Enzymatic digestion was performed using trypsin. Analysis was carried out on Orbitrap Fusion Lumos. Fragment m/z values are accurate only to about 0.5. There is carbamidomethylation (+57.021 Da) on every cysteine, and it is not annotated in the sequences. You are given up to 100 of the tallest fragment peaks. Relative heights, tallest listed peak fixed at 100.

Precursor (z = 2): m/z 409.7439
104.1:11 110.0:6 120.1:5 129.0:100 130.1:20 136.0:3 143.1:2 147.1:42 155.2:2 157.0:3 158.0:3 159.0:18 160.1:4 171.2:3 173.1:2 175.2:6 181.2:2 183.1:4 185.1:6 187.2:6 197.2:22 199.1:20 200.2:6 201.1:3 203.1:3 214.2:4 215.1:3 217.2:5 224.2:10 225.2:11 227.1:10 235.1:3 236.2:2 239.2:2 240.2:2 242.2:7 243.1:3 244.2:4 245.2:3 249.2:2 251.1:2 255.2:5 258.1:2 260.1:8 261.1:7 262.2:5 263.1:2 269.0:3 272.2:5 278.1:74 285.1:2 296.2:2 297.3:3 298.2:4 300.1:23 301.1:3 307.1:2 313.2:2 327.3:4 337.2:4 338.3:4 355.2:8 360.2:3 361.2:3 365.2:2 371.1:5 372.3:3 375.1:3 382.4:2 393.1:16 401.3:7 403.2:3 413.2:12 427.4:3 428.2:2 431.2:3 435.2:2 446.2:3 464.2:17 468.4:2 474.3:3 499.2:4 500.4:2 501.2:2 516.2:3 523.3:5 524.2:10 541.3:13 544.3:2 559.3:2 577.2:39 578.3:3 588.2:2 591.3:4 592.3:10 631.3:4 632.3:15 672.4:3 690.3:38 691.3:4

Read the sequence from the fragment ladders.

Precursor m/z 409.7439 at 2+ works out to 817.473 Da neutral mass.

y series, C-terminal residue first, counted from water plus a proton (19.018):
y1 147.1: +128.1 = K/Q
y2 278.1: +131.0 = M
y3 393.1: +115.0 = D
y4 464.2: +71.1 = A
y5 577.2: +113.0 = L/I
y6 690.3: +113.1 = L/I
Spacing between the final y ion and MH+: 128.2 = K/Q

From a start of one proton (1.007), the b ions read from the N-terminal end:
b2 242.2: +241.2 = a gap that fits K/Q + L/I (order open)
b3 355.2: +113.0 = L/I
b 541.3: +186.1 = a gap that fits W, or A + D, or E + G, or S + V (order open)
(MH+ - H2O) less the final b ion: 259.2 = a gap that fits C(+57.02) + V, or K/Q + M (order open)

Result: KLLADMK, 817.473 Da (calculated). The ladders do not distinguish L from I or K from Q.

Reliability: 0.99
Marked peaks: {"Imm-M": 104.1, "y1-H2O": 129.0, "y1": 147.1, "a2": 214.2, "b2-H2O": 224.2, "b2-NH3": 225.2, "b2": 242.2, "y2-H2O": 260.1, "y2": 278.1, "b3-H2O": 337.2, "b3": 355.2, "y3-H2O": 375.1, "y3": 393.1, "y4-H2O": 446.2, "y4": 464.2, "b5-H2O": 523.3, "b5-NH3": 524.2, "b5": 541.3, "y5-H2O": 559.3, "y5": 577.2, "y5 13C": 578.3, "y6": 690.3, "y6 13C": 691.3}